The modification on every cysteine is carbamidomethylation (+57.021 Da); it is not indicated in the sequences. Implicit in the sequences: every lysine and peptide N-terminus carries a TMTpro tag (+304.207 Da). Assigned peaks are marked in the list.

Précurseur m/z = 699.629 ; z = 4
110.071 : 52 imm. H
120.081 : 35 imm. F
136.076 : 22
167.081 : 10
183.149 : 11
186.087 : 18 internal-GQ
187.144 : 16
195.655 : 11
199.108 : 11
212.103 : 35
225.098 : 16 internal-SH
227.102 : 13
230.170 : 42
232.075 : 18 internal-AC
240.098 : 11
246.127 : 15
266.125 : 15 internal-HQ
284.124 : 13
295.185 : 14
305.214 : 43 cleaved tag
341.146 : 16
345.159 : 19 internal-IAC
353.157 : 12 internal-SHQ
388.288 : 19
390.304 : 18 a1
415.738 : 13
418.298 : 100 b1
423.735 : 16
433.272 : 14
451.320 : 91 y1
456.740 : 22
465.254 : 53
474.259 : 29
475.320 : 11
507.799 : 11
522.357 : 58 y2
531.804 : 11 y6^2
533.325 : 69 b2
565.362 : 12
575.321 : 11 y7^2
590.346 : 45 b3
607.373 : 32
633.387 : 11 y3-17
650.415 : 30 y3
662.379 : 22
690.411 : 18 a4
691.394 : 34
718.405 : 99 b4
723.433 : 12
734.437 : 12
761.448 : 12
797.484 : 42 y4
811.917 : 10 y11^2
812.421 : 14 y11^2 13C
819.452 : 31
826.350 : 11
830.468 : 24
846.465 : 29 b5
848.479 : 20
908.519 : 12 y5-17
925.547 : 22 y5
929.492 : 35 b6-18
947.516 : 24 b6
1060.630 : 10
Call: IDGQQTIIACIESHQFQAK
Estimated confidence: 99%
Lower-ranked matches: nothing close
Modified residues: only the fixed ones
Formula: C110[13C]14H201N29[15N]4O37S
Calculated mass: 2794.4933 Da
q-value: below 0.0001
Source protein: F-actin-capping protein subunit alpha-2 (CAPZA2, P47755)
Location: 148-166
Protein's organism: Homo sapiens
Order not fixed by the main ion series: A9-E12

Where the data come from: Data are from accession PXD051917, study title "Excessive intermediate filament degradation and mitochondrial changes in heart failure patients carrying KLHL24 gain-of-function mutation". Organism of origin: Homo sapiens. Proteins were proteolysed with trypsin. Which instrument and fragmentation? Orbitrap Exploris 480 and HCD.